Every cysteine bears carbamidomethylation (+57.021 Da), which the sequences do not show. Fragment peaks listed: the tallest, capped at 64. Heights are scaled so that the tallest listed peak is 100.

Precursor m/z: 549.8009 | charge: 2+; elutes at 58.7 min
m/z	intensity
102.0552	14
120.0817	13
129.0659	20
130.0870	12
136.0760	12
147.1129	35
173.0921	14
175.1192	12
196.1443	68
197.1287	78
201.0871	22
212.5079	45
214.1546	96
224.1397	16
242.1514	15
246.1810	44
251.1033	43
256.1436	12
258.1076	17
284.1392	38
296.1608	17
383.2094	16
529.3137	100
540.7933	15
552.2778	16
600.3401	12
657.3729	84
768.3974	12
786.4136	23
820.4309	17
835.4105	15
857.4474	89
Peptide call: QIAEGAPWVK (prob. 99%)
Modified residues: none; Calculated monoisotopic mass: 1097.5869 Da; Precursor error: +0.3 ppm; Matched intensity: 71%; Bonds covered: 6 of 9; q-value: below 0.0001
Labelled peaks:
- y4, 529.3137
- a2, 214.1546
- y8, 857.4474
- y6, 657.3729
- y2, 246.1810
- int PW, 284.1392
- y1, 147.1129
- y7, 786.4136
- int AE, 201.0871
- int GA, 129.0659
- b3-NH3, 296.1608
- int AEG, 258.1076
- int PWV, 383.2094
- b2-H2O, 224.1397
- b6-H2O, 552.2778
- b8-H2O, 835.4105
- precursor-H2O++, 540.7933
- b2, 242.1514
- int AE-CO, 173.0921
- immonium E, 102.0552
- y7-H2O, 768.3974
- y1-NH3, 130.0870
- int PW-CO, 256.1436

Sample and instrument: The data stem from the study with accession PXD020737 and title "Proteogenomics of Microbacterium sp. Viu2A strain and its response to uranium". The sample under study is from Microbacterium sp. Peptides were produced with trypsin as the protease. Tandem mass spectra were obtained on Q Exactive HF.